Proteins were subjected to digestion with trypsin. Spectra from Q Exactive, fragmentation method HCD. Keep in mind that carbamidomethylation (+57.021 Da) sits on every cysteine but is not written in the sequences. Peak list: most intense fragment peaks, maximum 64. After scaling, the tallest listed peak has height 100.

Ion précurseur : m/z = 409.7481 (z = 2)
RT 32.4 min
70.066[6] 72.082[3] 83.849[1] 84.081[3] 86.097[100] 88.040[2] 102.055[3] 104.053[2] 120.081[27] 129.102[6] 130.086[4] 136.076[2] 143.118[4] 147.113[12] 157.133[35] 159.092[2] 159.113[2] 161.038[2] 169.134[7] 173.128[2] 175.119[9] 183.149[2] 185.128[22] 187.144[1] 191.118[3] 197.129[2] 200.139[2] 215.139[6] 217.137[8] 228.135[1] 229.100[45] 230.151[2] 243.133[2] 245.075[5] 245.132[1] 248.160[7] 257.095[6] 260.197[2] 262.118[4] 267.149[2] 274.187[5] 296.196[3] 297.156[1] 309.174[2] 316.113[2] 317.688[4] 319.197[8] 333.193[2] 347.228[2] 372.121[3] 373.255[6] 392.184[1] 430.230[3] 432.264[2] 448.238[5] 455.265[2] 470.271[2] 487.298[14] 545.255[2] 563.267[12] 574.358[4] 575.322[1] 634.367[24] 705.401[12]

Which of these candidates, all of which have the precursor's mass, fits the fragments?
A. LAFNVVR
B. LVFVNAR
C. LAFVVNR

(A)

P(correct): 0.98
Fragment ions: {"imm(V)": 72.082, "imm(L/I)": 86.097, "imm(F)": 120.081, "a2": 157.133, "y1": 175.119, "b2": 185.128, "int(FN)": 262.118, "y2": 274.187, "y5-NH3 2+": 309.174, "y5 2+": 317.688, "y3": 373.255, "y4-NH3": 470.271, "y4": 487.298, "y5": 634.367, "y6": 705.401}